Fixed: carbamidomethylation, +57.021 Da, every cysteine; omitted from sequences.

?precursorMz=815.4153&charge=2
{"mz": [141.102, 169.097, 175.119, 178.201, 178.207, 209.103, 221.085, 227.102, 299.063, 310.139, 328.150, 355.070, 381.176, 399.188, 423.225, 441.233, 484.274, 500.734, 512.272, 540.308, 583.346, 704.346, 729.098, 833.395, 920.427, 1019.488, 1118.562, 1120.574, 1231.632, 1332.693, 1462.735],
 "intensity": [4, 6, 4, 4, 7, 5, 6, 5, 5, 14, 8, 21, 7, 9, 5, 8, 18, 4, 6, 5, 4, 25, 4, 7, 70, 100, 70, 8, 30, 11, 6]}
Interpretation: APETLVVSEGYAHTR
ID confidence: high
Other possibilities: -
Elemental formula: C71H112N20O24
Calculated monoisotopic mass: 1628.8158 Da
Precursor error: +0.1 ppm
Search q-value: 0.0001
Taxon: Trichoplusia ni
Precursor neutral mass: 1628.816 Da
Fragment annotation: {"y1": 175.119, "y6": 704.346, "y7": 833.395, "y8": 920.427, "y9": 1019.488, "y10": 1118.562, "y11": 1231.632, "y12": 1332.693, "b2": 169.097, "b4": 399.188, "b5": 512.272, "b4-H2O": 381.176, "a2": 141.102, "a5": 484.274, "int. AH": 209.103, "int. PE": 227.102, "int. PET-H2O": 310.139, "int. PET": 328.150, "int. PETL": 441.233}

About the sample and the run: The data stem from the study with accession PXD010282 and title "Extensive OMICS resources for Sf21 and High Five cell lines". Species in the dataset: Spodoptera frugiperda and Trichoplusia ni. Sample details: strain: High Five; material: cells; extract: tryptic peptides, high pH reversed-phase prefractionated; method: MaxQuant Andromeda peak list, HCD FTMS. Enzyme: trypsin. Fragment m/z values are singly charged equivalents where a charge could be assigned, and as recorded otherwise.